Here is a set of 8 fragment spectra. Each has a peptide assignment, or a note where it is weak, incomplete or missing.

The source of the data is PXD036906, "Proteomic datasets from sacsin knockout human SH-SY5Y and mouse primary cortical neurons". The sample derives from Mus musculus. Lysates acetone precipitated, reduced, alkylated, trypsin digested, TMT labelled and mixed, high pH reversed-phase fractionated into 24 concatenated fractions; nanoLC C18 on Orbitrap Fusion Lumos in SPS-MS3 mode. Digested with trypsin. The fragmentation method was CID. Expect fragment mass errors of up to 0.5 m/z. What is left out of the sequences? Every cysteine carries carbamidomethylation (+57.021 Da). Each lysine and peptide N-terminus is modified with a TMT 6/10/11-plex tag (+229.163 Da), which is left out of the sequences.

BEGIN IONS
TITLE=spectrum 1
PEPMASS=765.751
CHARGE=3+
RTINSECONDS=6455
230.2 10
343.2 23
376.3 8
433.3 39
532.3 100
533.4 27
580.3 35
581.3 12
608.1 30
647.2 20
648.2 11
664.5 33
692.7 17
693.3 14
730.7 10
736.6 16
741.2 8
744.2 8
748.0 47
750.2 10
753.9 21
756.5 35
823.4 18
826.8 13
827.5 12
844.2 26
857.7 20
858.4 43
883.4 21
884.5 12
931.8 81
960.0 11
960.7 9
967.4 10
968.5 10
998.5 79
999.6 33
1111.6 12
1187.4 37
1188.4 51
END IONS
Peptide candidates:
1. HSLNYIQEIGSGWFGK with an M+1 precursor 99%
Peak assignments: {"b14++": 931.8, "b13++": 858.4, "y2": 433.3, "y3": 580.3, "b9++": 664.5, "b8++": 608.1, "b5": 844.2, "y5": 823.4, "b10++": 692.7, "b11++": 736.6, "y3 iso1": 581.3, "b15++": 960.0, "y7": 967.4, "y1": 376.3}

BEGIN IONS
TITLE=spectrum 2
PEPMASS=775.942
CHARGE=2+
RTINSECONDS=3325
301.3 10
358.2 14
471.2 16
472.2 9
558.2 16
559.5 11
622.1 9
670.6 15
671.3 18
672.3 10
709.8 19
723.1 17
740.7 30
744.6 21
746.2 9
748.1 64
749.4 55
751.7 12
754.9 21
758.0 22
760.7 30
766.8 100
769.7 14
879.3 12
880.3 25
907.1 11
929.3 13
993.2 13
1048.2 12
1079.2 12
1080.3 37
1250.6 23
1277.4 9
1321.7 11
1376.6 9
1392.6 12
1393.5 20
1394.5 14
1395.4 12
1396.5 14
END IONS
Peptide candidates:
1. AGLSLGSISSSSVR with an M+1 precursor 70%
Peak assignments: {"p-H2O++": 766.8, "b5": 671.3, "b4": 558.2, "b3": 471.2, "b2": 358.2, "y9": 879.3, "y11": 1079.2, "b1": 301.3, "b5 iso1": 672.3, "y6": 622.1}

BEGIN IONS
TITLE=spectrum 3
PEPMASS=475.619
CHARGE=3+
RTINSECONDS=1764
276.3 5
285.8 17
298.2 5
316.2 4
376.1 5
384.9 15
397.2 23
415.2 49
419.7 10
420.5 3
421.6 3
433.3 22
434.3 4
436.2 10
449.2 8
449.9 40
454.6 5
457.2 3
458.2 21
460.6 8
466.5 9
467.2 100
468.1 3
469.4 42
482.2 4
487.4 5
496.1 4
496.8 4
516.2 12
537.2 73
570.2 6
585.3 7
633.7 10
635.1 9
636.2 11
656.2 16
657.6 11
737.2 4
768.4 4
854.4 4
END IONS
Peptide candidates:
1. AGVQAPTHGK with an M+1 precursor 99%
Peak assignments: {"y2-H2O": 415.2, "p-H2O+++": 469.4, "y2": 433.3, "y3++": 285.8, "b5": 656.2, "y5++": 384.9, "b9-NH3++ or b9-H2O++": 516.2, "b4": 585.3, "y3": 570.2, "y1": 376.1, "b7": 854.4, "y2 iso1": 434.3, "b8++": 496.1, "y5": 768.4, "b3": 457.2}

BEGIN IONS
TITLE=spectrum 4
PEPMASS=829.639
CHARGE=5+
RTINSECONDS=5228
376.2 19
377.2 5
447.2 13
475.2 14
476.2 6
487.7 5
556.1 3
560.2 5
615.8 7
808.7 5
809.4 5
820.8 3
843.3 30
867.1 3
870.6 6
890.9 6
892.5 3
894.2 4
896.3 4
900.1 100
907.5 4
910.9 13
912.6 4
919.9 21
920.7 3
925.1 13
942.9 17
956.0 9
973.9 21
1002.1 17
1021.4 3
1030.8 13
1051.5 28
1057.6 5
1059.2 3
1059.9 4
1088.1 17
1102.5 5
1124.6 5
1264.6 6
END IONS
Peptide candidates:
1. GWVLGPNNYYSFASQQQKPEDSTIPSTELAK with an M+1 precursor 85%
Peak assignments: {"b18+++": 843.3, "y15++": 1051.5, "y1": 376.2, "y2": 447.2, "y1 iso1": 377.2, "y7++": 487.7, "y3": 560.2, "b16++": 1021.4}

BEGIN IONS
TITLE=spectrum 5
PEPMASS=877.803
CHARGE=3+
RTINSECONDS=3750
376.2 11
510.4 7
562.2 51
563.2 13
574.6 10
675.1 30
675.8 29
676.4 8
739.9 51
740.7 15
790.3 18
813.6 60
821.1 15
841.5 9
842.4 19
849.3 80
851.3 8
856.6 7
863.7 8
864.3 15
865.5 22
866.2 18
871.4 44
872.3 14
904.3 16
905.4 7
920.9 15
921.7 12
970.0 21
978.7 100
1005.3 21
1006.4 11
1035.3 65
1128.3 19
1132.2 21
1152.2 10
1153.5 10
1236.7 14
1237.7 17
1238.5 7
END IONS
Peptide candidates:
1. KVFGEESNEFTNDLGEK with an M+1 precursor 99%
Peak assignments: {"b13++": 978.7, "b14++": 1035.3, "b10++": 813.6, "b9++": 739.9, "y3": 562.2, "b8++": 675.8, "y7": 1005.3, "b16++": 1128.3, "y5": 790.3, "y6": 904.3, "b11++": 864.3, "b12++": 920.9, "y3 iso1": 563.2, "y7 iso1": 1006.4, "y1": 376.2, "b6++": 574.6, "y6 iso1": 905.4, "b5++": 510.4}

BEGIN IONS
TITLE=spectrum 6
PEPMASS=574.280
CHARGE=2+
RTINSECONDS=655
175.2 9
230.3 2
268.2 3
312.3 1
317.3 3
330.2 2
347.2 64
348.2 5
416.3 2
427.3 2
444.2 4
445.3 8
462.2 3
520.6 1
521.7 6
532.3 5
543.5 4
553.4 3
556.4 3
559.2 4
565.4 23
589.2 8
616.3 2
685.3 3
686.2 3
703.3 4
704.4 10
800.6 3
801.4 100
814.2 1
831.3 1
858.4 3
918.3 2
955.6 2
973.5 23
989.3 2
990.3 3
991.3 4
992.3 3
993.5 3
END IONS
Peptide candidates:
1. SQSGPN(deam)GDR 98%
Peak assignments: {"b6": 801.4, "y3": 347.2, "b8": 973.5, "p-H2O++": 565.4, "y1": 175.2, "b4": 589.2, "b2": 445.3, "b3": 532.3, "y4-H2O": 444.2, "y7": 703.3, "y5": 559.2, "b7": 858.4, "y7-H2O": 685.3, "y4": 462.2, "b1": 317.3, "y8++": 416.3, "b2-H2O": 427.3, "y6": 616.3, "y8": 831.3}

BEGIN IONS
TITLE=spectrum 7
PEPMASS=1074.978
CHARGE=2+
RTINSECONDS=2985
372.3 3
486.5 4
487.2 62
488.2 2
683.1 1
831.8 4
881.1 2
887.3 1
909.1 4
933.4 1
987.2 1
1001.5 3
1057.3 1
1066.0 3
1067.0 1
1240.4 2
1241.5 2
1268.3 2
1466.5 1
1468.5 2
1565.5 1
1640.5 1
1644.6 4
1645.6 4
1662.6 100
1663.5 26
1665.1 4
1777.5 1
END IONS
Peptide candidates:
1. AADPPAENSSAPEAEQGGAE with a sodium ion in place of a proton (+21.982 Da) (unlocalised) 40%
Peak assignments: {"y17": 1662.6, "b3": 487.2, "y17 iso1": 1663.5, "y9": 909.1, "y17-H2O": 1644.6, "p-H2O++": 1066.0, "b2": 372.3, "b3 iso1": 488.2, "b11": 1240.4, "b11 iso1": 1241.5, "b13": 1466.5, "y7": 683.1}

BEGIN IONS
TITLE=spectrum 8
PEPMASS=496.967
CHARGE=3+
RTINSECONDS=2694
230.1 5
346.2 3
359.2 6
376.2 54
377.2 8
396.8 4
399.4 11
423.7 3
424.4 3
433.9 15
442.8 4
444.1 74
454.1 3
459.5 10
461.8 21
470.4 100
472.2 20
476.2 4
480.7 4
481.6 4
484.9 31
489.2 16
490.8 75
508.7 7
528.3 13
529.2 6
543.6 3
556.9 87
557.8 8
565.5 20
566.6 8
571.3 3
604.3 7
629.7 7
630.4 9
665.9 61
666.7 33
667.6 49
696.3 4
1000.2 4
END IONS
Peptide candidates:
1. QGLPATSDIK with an M+1 precursor 99%
Peak assignments: {"b9++": 556.9, "p-H2O+++": 490.8, "y1": 376.2, "y9++": 565.5, "y2": 489.2, "b7-H2O++": 433.9, "b3": 528.3, "b6++": 399.4, "y1 iso1": 377.2, "y3": 604.3, "y1-NH3": 359.2, "b5": 696.3, "y7++": 480.7, "y5++": 396.8, "b7++": 442.8, "y4++": 346.2}